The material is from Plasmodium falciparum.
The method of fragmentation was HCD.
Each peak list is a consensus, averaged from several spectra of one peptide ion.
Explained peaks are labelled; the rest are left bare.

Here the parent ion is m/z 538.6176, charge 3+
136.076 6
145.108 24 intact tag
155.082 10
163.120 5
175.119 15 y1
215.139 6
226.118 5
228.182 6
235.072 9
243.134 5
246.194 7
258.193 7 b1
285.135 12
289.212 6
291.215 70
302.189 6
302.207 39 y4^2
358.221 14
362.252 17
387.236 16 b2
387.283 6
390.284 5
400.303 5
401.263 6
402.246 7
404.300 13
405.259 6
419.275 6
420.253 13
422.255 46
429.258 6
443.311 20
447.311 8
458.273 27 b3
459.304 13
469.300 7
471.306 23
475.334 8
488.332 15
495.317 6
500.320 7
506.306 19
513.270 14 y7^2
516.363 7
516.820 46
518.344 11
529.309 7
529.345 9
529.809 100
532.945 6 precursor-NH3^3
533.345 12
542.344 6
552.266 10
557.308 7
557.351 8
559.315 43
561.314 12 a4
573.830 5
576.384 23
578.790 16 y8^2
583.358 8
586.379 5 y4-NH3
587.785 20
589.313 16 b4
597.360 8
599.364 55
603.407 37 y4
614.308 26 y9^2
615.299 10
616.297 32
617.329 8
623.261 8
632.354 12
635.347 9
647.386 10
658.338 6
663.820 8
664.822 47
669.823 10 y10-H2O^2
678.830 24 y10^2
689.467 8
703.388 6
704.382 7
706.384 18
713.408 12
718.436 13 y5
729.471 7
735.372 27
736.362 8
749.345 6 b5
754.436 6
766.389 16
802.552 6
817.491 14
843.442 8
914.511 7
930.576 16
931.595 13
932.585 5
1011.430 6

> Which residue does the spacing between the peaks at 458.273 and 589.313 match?
The residue matching the gap of 131.040 is methionine (M), residue mass 131.040.

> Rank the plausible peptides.
(+144.10)-LEAMC(+57.02)FDGVK(+144.10)R (0.99)

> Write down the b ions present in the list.
b1, b2, b3, b4 and b5.